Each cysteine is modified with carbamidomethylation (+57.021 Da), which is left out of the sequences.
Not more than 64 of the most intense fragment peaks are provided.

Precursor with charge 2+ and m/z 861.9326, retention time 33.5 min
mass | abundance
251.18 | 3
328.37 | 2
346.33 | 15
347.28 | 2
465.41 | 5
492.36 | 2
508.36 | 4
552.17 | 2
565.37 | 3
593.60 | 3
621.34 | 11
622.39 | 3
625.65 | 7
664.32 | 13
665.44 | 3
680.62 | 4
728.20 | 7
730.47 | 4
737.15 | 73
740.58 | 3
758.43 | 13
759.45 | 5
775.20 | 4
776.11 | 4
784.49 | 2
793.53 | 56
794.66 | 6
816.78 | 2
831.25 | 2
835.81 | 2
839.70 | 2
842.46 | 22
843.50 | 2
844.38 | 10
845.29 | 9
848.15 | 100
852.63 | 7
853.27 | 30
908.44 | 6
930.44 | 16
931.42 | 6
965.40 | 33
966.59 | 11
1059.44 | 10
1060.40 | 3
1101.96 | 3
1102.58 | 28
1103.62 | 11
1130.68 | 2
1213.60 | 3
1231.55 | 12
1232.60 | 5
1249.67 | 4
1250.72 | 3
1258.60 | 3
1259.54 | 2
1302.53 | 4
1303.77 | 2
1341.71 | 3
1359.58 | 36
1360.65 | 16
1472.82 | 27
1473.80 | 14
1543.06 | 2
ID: HLLGAEHGDEAQGGGLR(+6)
Probability correct: 99%
Formula: C65[13C]6H113N25O25
Mass error: -2.0 ppm
Share of listed intensity explained: 68%
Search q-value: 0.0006
From protein: WD repeat-containing protein 18 (Wdr18, Q4VBE8)
Measured neutral mass: 1721.851 Da
Residues the ladder does not order: H1-L2, A11-Q12, G13-R17
Peak assignments:
  465.41 y5
  664.32 y7 +AQ
  908.44 y9 +DE
  965.40 y10 +G
  1102.58 y11 +H
  1231.55 y12 +E
  1302.53 y13 +A
  1359.58 y14 +G
  1472.82 y15 +L
  737.15 y15²⁺
  251.18 b2 +HL
  492.36 b5 +LGA
  621.34 b6 +E
  758.43 b7 +H
  930.44 b9 +GD
  1059.44 b10 +E
  1258.60 b12 +AQ
  1213.60 y12-H2O
  1341.71 y14-H2O
  784.49 y16-H2O²⁺
  346.33 b3-H2O
  730.47 a7
  793.53 y8 or y16²⁺
  853.27 p-H2O²⁺
  622.39 b6+i
  665.44 y7+i
  759.45 b7+i
  931.42 b9+i
  966.59 y10+i
  1060.40 b10+i
  1103.62 y11+i
  1232.60 y12+i
  1259.54 b12+i
  1360.65 y14+i
  1473.80 y15+i

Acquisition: Organism: Mus musculus. Recorded for this sample: strain: TtT/GF; material: cultured cells; silac mix: vehicle (light) and TGFβ (heavy); fraction: fraction 7. Cleaved with trypsin. The experiment used LTQ Orbitrap as its mass spectrometer. Fragments were measured at unit resolution, so match them within 0.5 m/z.